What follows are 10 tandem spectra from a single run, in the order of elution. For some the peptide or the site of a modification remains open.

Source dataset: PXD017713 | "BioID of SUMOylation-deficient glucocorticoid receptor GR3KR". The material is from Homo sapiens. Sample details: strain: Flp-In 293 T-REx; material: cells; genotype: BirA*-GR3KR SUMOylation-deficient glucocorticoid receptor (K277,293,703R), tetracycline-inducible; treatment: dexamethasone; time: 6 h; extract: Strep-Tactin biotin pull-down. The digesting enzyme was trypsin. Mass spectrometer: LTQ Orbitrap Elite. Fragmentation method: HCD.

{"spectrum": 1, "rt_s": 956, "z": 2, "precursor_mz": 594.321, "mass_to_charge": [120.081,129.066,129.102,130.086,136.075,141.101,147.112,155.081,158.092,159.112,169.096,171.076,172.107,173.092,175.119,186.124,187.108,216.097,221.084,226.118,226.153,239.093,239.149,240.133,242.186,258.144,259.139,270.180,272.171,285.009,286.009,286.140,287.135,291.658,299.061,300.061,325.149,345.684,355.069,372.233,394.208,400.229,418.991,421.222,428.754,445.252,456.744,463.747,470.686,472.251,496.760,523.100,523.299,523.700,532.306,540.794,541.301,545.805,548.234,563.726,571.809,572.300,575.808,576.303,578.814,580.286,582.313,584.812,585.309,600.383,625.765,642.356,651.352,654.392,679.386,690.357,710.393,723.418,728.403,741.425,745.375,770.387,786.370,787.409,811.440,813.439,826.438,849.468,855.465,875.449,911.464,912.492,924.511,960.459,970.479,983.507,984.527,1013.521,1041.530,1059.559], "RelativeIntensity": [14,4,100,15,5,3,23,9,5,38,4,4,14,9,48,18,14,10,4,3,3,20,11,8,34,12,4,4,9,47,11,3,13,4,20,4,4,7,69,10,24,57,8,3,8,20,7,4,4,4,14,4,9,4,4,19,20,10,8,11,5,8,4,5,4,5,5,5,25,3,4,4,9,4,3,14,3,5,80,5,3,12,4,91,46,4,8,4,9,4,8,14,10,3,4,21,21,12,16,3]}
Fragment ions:
175.12 → y(1)
690.36 → y(6)
345.68 → y(6)++
787.41 → y(7)
394.21 → y(7)++
187.11 → b(2)
400.23 → b(4)
651.35 → b(7)
911.46 → b(9)
158.09 → y(1)-NH3
259.14 → y(2)-NH3
421.22 → y(3)-H2O
770.39 → y(7)-NH3
463.75 → y(8)-NH3++
983.51 → y(9)-NH3
541.30 → y(10)-H2O++
169.10 → b(2)-H2O
226.12 → b(3)-H2O
159.11 → a(2)
372.23 → a(4)
584.81 → parent-H2O++
585.31 → parent-NH3++
136.08 → immonium Y
Assignment: SVGRPPGPYTR isolated at M+1
Probability: 0.99
Theoretical neutral mass: 1185.6255 Da; Intensity explained: 31%; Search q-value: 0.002; From protein: Metal-response element-binding transcription factor 2 (MTF2, Q9Y483); Species: Homo sapiens; Neutral mass: 1186.627 Da (M+1 peak)

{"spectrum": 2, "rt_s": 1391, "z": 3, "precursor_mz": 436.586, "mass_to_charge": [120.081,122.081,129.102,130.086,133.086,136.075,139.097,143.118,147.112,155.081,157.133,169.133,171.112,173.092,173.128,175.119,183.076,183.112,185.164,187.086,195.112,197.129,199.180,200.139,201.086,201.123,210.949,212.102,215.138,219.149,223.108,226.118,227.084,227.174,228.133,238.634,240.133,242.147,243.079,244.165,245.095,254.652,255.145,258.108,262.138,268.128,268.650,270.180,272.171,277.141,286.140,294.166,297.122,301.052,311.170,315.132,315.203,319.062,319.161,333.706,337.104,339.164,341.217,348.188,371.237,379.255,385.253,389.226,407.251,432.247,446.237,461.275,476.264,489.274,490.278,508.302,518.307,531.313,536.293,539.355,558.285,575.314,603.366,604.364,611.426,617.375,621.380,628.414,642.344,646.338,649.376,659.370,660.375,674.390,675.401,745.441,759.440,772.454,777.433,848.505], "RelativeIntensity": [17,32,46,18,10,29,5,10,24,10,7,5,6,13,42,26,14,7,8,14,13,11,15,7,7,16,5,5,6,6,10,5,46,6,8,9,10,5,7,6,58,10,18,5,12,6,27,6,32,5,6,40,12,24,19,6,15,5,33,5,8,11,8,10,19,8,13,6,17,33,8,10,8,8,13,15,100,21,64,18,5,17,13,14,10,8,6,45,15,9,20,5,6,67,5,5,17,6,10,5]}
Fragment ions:
147.11 → y(1)
262.14 → y(2)
319.16 → y(3)
432.25 → y(4)
531.31 → y(5)
659.37 → y(6)
772.45 → y(7)
294.17 → b(2)
407.25 → b(3)
536.29 → b(4)
268.65 → b(4)++
649.38 → b(5)
777.43 → b(6)
129.10 → y(1)-H2O
130.09 → y(1)-NH3
642.34 → y(6)-NH3
277.14 → b(2)-NH3
379.26 → a(3)
508.30 → a(4)
621.38 → a(5)
270.18 → VLG internal
286.14 → LGD internal
341.22 → IQV internal
Assignment: RHIEIQVLGDK
Probability: 0.99
Theoretical neutral mass: 1306.7357 Da; Intensity explained: 28%; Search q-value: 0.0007; From protein: Propionyl-CoA carboxylase alpha chain, mitochondrial (PCCA, P05165); Species: Homo sapiens; Neutral mass: 1306.736 Da

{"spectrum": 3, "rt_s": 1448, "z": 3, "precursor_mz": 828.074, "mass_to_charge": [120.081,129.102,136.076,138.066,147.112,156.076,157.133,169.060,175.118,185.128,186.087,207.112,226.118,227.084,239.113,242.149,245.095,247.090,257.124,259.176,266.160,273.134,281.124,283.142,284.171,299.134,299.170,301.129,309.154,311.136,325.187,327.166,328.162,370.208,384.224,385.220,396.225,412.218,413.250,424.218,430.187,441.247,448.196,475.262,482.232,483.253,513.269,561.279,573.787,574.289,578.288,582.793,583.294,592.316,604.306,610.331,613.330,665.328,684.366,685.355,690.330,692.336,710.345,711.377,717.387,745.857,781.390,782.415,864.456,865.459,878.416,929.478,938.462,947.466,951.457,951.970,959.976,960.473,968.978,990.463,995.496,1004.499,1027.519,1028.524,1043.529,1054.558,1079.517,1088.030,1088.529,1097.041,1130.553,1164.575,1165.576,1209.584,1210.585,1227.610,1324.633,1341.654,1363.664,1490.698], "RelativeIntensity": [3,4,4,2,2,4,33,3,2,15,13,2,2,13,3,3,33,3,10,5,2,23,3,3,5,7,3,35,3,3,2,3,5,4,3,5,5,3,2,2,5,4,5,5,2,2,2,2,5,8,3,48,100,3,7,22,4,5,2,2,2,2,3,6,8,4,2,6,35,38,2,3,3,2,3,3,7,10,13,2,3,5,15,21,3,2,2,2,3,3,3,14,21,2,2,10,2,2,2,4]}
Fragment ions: none made
Assignment: no confident match
Neutral mass: 2481.200 Da

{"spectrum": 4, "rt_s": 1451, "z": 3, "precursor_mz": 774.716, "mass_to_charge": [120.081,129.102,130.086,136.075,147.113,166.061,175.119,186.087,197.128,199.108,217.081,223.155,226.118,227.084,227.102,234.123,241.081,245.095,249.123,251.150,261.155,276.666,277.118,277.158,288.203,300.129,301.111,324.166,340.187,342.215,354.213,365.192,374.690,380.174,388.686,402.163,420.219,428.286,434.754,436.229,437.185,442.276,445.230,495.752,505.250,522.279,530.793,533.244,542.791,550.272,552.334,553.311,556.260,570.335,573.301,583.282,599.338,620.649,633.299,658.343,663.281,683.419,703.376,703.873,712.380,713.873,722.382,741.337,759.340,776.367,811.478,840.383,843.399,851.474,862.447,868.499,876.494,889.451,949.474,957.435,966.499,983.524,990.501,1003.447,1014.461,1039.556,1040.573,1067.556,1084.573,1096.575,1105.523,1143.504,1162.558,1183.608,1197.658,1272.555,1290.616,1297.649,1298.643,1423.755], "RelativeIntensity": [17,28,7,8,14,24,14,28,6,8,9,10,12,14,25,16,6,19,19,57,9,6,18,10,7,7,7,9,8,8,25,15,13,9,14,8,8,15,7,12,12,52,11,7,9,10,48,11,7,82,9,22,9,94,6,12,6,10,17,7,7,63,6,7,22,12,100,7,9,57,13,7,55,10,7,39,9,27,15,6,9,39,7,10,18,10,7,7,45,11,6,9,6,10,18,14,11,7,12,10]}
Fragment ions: none made
Assignment: unidentified
Neutral mass: 2321.126 Da

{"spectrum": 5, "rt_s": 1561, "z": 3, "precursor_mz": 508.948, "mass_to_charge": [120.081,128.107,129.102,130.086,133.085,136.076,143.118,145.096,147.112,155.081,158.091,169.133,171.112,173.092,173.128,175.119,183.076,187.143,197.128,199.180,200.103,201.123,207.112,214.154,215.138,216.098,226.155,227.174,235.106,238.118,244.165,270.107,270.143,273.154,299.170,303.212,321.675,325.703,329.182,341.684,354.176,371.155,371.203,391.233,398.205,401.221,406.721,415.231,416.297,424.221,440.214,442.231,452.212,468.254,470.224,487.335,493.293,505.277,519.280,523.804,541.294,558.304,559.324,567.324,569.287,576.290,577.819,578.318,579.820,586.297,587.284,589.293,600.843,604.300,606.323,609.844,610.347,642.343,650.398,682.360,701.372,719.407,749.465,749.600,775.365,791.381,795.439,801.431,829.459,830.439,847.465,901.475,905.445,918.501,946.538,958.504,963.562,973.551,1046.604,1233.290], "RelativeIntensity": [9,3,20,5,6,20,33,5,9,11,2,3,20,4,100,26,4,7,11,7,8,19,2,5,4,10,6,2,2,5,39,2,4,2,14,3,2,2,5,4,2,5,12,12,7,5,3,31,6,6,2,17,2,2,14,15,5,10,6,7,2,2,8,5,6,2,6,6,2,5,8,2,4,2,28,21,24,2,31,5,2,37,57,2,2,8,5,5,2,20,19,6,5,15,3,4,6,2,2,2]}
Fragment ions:
175.12 → y(1)
682.36 → y(5)
341.68 → y(5)++
795.44 → y(6)
958.50 → y(7)
577.82 → y(9)++
371.20 → b(3)
468.25 → b(4)
567.32 → b(5)
519.28 → b(8)++
158.09 → y(1)-NH3
120.08 → b(2)-NH3++
354.18 → b(3)-NH3
136.08 → immonium Y
578.32 → y(9)++ isotope
Assignment: RVDPVYIH(cam)LAER
Probability: 0.40
Neutral mass: 1523.822 Da

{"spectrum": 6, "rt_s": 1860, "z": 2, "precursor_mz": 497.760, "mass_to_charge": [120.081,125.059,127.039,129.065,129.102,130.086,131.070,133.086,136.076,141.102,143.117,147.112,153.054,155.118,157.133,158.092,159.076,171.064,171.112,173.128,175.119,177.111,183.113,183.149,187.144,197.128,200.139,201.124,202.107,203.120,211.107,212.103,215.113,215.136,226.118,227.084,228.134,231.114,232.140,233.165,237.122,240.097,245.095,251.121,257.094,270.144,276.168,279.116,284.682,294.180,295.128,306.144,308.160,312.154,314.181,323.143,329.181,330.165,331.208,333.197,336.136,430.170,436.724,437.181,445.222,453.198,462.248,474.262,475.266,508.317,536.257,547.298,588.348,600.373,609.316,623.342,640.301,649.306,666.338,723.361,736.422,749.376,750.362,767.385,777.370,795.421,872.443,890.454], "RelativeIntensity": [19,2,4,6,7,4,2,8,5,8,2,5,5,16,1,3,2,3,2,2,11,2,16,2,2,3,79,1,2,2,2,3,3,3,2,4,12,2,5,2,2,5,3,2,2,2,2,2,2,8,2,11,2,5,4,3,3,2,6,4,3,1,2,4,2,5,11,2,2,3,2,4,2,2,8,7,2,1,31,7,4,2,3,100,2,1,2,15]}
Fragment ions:
175.12 → y(1)
232.14 → y(2)
331.21 → y(3)
462.25 → y(4)
609.32 → y(5)
666.34 → y(6)
767.39 → y(7)
228.13 → b(2)
329.18 → b(3)
158.09 → y(1)-NH3
215.11 → y(2)-NH3
314.18 → y(3)-NH3
445.22 → y(4)-NH3
649.31 → y(6)-NH3
749.38 → y(7)-H2O
750.36 → y(7)-NH3
211.11 → b(2)-NH3
312.15 → b(3)-NH3
200.14 → a(2)
159.08 → TG internal
187.14 → IT-CO internal
197.13 → IT-H2O internal
203.12 → MV-CO internal
215.14 → IT internal
231.11 → MV internal
251.12 → FM-CO internal
279.12 → FM internal
306.14 → TGF internal
336.14 → GFM internal
437.18 → TGFM internal
120.08 → immonium F
Assignment: NITGFMVGR
Probability: 0.99
Theoretical neutral mass: 993.5066 Da; Intensity explained: 62%; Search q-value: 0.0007; From protein: Methylcrotonoyl-CoA carboxylase beta chain, mitochondrial (MCCC2, Q9HCC0); Species: Homo sapiens; Neutral mass: 993.505 Da

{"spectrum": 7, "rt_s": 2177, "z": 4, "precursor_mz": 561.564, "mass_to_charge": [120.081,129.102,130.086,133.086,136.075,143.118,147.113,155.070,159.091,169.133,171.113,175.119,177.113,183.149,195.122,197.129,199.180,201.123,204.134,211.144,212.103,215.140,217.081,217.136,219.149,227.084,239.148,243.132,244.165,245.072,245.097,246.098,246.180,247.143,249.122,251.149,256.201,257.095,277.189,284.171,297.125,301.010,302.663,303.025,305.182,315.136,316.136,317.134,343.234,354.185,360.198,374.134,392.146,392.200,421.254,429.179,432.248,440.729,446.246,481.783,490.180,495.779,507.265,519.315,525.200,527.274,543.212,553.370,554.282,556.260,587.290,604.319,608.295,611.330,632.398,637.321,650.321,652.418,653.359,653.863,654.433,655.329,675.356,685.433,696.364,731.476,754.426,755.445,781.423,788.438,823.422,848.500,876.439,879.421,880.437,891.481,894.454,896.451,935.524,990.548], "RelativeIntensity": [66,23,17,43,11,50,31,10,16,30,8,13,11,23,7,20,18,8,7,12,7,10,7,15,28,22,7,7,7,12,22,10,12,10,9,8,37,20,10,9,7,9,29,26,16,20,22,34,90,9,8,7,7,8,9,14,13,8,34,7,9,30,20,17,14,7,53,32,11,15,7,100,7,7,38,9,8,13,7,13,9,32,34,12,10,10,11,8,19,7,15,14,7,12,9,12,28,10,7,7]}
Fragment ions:
147.11 → y(1)
246.18 → y(2)
343.23 → y(3)
553.37 → y(5)
277.19 → y(5)++
171.11 → b(1)
421.25 → b(3)
754.43 → b(6)
891.48 → b(7)
446.25 → b(7)++
990.55 → b(8)
495.78 → b(8)++
696.36 → b(12)++
129.10 → y(1)-H2O
130.09 → y(1)-NH3
143.12 → a(1)
256.20 → a(2)
136.08 → immonium Y
Assignment: (cam)-LLHYLGHVMVNGPTTPIPVK
Probability: 0.60
Competing matches: LLH(cam)YLGHVMVNGPTTPIPVK (0.25)
From protein: Pyruvate carboxylase, mitochondrial (PC, P11498); Species: Homo sapiens; Neutral mass: 2242.227 Da

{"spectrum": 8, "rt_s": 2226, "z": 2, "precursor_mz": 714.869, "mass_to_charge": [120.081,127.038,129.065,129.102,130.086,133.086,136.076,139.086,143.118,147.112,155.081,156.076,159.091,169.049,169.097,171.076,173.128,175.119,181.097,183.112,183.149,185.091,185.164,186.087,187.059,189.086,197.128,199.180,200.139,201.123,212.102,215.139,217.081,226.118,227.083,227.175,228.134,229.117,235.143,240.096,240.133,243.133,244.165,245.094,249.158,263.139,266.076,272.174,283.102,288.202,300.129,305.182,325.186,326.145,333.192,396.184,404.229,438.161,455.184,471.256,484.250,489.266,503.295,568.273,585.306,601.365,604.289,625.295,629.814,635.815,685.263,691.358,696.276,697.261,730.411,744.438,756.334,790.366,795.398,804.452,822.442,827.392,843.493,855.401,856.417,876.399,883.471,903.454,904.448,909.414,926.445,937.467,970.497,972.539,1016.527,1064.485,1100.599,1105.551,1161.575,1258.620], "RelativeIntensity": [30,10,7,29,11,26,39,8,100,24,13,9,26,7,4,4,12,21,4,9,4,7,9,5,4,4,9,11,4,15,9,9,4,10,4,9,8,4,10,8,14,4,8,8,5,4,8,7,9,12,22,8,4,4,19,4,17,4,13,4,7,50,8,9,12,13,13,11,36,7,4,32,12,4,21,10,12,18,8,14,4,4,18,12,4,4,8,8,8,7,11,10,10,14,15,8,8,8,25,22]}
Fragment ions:
147.11 → y(1)
333.19 → y(2)
404.23 → y(3)
503.30 → y(4)
691.36 → y(6)
804.45 → y(7)
1161.58 → y(11)
1258.62 → y(12)
629.81 → y(12)++
325.19 → b(3)
625.30 → b(6)
795.40 → b(8)
926.45 → b(9)
129.10 → y(1)-H2O
130.09 → y(1)-NH3
909.41 → b(9)-NH3
143.12 → a(1)
212.10 → PGG internal
326.15 → PGGN internal
568.27 → PGGNEI internal
159.09 → immonium W
Assignment: (cam)-LPGGNEIGMVAWK
Probability: 0.90
Theoretical neutral mass: 1427.7231 Da; Intensity explained: 35%; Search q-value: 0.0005; From protein: Acetyl-CoA carboxylase 1 (ACACA, Q13085); Species: Homo sapiens; Neutral mass: 1427.723 Da

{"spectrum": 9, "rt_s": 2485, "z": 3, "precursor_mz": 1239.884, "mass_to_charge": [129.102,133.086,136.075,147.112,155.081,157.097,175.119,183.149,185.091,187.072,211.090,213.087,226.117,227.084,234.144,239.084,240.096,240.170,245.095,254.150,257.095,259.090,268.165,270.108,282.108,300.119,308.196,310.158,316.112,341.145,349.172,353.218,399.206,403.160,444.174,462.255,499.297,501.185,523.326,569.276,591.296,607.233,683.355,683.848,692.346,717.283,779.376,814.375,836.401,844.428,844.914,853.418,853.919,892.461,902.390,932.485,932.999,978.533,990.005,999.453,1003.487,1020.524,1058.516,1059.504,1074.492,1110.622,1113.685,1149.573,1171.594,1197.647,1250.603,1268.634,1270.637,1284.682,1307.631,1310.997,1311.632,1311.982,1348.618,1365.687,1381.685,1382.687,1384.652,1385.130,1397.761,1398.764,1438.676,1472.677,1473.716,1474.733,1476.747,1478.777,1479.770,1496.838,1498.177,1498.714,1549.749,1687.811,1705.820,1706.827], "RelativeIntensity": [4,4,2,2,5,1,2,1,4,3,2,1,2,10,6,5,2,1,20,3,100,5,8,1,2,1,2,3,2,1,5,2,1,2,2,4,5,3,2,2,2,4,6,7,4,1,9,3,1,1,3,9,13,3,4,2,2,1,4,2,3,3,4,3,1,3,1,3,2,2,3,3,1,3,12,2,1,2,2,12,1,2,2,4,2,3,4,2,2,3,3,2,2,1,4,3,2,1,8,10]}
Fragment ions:
147.11 → y(1)
234.14 → y(2)
349.17 → y(3)
462.26 → y(4)
591.30 → y(5)
692.35 → y(6)
779.38 → y(7)
892.46 → y(8)
1020.52 → y(9)
1149.57 → y(10)
1250.60 → y(11)
1307.63 → y(12)
1438.68 → y(13)
1705.82 → y(16)
853.42 → y(16)++
187.07 → b(2)
316.11 → b(3)
444.17 → b(4)
607.23 → b(5)
129.10 → y(1)-H2O
1003.49 → y(9)-NH3
1687.81 → y(16)-H2O
844.43 → y(16)-H2O++
844.91 → y(16)-NH3++
717.28 → b(7)-H2O
226.12 → APG internal
268.17 → PGL internal
399.21 → PGLM internal
136.08 → immonium Y
853.92 → y(16)++ isotope
1706.83 → y(16) isotope
Assignment: GEEQYGADGETEGQGLDTTAPGLMGTEQLSTELDSK isolated at M+3
Probability: 0.70
Competing matches: GEEQYGADGETEGQ(deam)GLDTTAPGLMGTEQLSTELDSK isolated at M+2 (0.25)
From protein: Nuclear receptor coactivator 6 (NCOA6, Q14686); Species: Homo sapiens; Neutral mass: 3716.630 Da (M+3 peak)

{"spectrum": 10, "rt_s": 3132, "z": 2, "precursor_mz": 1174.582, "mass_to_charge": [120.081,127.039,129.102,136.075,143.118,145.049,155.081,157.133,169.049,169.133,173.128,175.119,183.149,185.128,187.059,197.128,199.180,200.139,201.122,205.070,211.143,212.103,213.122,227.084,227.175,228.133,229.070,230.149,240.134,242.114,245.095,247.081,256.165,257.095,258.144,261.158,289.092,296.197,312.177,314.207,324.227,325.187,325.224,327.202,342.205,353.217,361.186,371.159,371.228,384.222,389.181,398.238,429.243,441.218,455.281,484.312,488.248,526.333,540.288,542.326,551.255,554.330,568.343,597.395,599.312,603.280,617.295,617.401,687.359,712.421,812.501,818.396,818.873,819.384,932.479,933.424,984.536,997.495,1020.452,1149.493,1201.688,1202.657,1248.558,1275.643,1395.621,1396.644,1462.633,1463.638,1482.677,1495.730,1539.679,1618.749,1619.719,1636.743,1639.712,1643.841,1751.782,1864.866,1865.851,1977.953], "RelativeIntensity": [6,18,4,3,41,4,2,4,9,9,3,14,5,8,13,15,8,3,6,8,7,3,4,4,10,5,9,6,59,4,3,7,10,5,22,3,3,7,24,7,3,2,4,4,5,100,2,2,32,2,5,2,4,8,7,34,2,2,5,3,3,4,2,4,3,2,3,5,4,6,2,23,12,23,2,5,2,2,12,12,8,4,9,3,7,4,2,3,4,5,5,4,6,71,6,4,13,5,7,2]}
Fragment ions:
175.12 → y(1)
312.18 → y(2)
441.22 → y(3)
540.29 → y(4)
687.36 → y(5)
818.40 → y(6)
933.42 → y(7)
1020.45 → y(8)
1149.49 → y(9)
1248.56 → y(10)
1395.62 → y(11)
1482.68 → y(12)
1539.68 → y(13)
1636.74 → y(14)
818.87 → y(14)++
1751.78 → y(15)
1864.87 → y(16)
1977.95 → y(17)
258.14 → b(2)
371.23 → b(3)
484.31 → b(4)
597.40 → b(5)
712.42 → b(6)
1618.75 → y(14)-H2O
1619.72 → y(14)-NH3
240.13 → b(2)-H2O
353.22 → b(3)-H2O
143.12 → a(1)
230.15 → a(2)
155.08 → PG internal
173.13 → SL-CO internal
199.18 → LL-CO internal
201.12 → SL internal
227.18 → LL internal
242.11 → PGS internal
296.20 → SLL-H2O internal
314.21 → SLL internal
389.18 → PGSF internal
488.25 → PGSFV internal
617.30 → PGSFVE internal
120.08 → immonium F
Assignment: (cam)-ISLLLDPGSFVESDMFVEHR
Probability: 0.70
Neutral mass: 2347.149 Da